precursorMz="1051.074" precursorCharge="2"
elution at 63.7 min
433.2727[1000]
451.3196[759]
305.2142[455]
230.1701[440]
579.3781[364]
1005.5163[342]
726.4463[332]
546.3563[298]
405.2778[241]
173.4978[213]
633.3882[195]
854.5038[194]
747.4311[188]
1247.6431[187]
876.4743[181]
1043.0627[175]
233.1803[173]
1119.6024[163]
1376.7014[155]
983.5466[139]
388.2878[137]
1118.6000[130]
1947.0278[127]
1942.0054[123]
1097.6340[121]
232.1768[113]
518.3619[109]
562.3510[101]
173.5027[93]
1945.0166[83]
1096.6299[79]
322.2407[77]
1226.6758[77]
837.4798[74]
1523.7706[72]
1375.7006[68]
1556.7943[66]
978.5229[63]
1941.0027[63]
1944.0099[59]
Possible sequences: {"(+304.21)-QLSNEELEQFQK(+304.21)": "almost certain"}
Modifications: a TMTpro tag on the N-terminus and a TMTpro tag on K12; Bond coverage: 11 of 11; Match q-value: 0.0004; From protein: Isoleucine--tRNA ligase, cytoplasmic (Iars1, F1LS86); Precursor neutral mass: 2100.133 Da; Residues the ladder does not order: none
Peak annotations:
ion	m/z
whole tag	305.21
a1	405.28
b1	433.27
y1	451.32
a2	518.36
b2	546.36
y2-NH3	562.35
y2	579.38
b3	633.39
y3	726.45
b4	747.43
y4-NH3	837.48
y4	854.50
b5	876.47
y5	983.55
b6	1005.52
y6	1096.63
b7	1118.60
b7 M+1	1119.60
b8	1247.64
b9	1375.70

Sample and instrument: The analysed material came from Rattus norvegicus. Conditions of this sample: material: whole brain. Proteins were proteolysed with trypsin. The measurements used Orbitrap Fusion as the mass spectrometer and HCD for fragmentation.